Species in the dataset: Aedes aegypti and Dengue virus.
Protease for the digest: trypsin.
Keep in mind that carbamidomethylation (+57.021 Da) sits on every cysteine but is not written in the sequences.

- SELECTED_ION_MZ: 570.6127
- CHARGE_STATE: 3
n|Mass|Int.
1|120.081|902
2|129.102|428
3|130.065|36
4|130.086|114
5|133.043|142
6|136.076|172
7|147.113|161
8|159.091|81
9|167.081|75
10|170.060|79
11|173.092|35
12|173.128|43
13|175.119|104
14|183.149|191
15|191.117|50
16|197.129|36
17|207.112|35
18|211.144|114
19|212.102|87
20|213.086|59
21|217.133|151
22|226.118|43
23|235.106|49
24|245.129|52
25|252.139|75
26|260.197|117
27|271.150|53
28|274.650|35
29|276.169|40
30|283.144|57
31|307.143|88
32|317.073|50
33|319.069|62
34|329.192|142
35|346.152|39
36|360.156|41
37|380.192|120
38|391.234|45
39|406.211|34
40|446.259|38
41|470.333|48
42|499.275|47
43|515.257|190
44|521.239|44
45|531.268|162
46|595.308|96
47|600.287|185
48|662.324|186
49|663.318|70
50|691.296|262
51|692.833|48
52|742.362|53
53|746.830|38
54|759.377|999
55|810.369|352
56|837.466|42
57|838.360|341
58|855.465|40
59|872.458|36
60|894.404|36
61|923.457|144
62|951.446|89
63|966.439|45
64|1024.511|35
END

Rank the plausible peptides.
RNPYCFLPFGEGPR (almost certain, 99%)

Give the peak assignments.
120.08: F immonium
133.04: C(cam) immonium
136.08: Y immonium
175.12: y1
183.15: int LP-CO
211.14: int LP
212.10: int NP
217.13: int PF-CO
245.13: int PF
271.15: b2
329.19: y3
346.15: b5^2
380.19: y7^2
515.26: y5
531.27: b4
662.32: y6
691.30: b5
759.38: y7
810.37: a6
838.36: b6
872.46: y8
923.46: a7
951.45: b7

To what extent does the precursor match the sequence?
A theoretical m/z of 570.6121 puts the error at +1.1 ppm.

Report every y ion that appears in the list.
y1, y3, y5, y6, y7 and y8.

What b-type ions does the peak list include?
b2, b4, b5, b6 and b7.

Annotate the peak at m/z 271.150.
The peak at m/z 271.150 is assigned to b2, which represents the first 2 residues (RN), charge 1+.